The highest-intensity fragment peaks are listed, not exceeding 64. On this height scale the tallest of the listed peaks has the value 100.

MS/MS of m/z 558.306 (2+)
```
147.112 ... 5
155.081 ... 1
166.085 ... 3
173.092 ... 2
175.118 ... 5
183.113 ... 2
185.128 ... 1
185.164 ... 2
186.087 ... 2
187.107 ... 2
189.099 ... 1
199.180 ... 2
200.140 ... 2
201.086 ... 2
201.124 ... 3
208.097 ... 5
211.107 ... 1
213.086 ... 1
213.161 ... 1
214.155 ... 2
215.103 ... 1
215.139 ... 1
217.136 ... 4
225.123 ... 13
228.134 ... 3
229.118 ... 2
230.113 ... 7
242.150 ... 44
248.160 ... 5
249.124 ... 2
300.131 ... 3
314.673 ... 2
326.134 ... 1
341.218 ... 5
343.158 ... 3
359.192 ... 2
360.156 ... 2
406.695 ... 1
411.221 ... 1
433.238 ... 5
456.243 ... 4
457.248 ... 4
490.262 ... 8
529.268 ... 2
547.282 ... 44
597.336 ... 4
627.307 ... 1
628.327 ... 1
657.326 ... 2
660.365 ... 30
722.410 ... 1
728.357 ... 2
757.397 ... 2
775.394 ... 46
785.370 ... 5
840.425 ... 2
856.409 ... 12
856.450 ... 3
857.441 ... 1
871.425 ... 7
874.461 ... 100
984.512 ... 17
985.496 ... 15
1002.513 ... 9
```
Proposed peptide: IQVDIGGGQTK (prob. 99%)
Monoisotopic mass: 1114.5982 Da | Matched intensity: 82% | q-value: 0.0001 | Taxon: Homo sapiens | Observed mass: 1114.597 Da | Residues the ladder does not order: G8-Q9
Marked peaks:
```
147.112 ... 5 = y1
155.081 ... 1 = ?
166.085 ... 3 = ?
173.092 ... 2 = ?
175.118 ... 5 = ?
183.113 ... 2 = ?
185.128 ... 1 = ?
185.164 ... 2 = ?
186.087 ... 2 = int GQ
187.107 ... 2 = int VD-CO
189.099 ... 1 = ?
199.180 ... 2 = ?
200.140 ... 2 = int QV-CO
201.086 ... 2 = ?
201.124 ... 3 = int DI-CO
208.097 ... 5 = ?
211.107 ... 1 = ?
213.086 ... 1 = ?
213.161 ... 1 = ?
214.155 ... 2 = a2
215.103 ... 1 = int VD
215.139 ... 1 = ?
217.136 ... 4 = ?
225.123 ... 13 = b2-NH3
228.134 ... 3 = int QV
229.118 ... 2 = int DI
230.113 ... 7 = int QT
242.150 ... 44 = b2
248.160 ... 5 = y2
249.124 ... 2 = ?
300.131 ... 3 = int GGGQ
314.673 ... 2 = ?
326.134 ... 1 = ?
341.218 ... 5 = b3
343.158 ... 3 = int QVD
359.192 ... 2 = y3-NH3
360.156 ... 2 = ?
406.695 ... 1 = ?
411.221 ... 1 = ?
433.238 ... 5 = y4
456.243 ... 4 = b4
457.248 ... 4 = ?
490.262 ... 8 = y5
529.268 ... 2 = y6-H2O
547.282 ... 44 = y6
597.336 ... 4 = ?
627.307 ... 1 = ?
628.327 ... 1 = ?
657.326 ... 2 = ?
660.365 ... 30 = y7
722.410 ... 1 = ?
728.357 ... 2 = ?
757.397 ... 2 = ?
775.394 ... 46 = y8
785.370 ... 5 = ?
840.425 ... 2 = ?
856.409 ... 12 = ?
856.450 ... 3 = y9-H2O
857.441 ... 1 = y9-NH3
871.425 ... 7 = ?
874.461 ... 100 = y9
984.512 ... 17 = y10-H2O
985.496 ... 15 = y10-NH3
1002.513 ... 9 = y10
```

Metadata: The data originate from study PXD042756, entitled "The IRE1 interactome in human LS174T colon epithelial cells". Taxon: Homo sapiens. Conditions of this sample: strain: LS174T; material: colon epithelial cell line. Protease for the digest: trypsin. Acquisition was done on Q Exactive. Peaks come from MaxQuant's processed lists, in which most multiply charged fragments are given as 1+.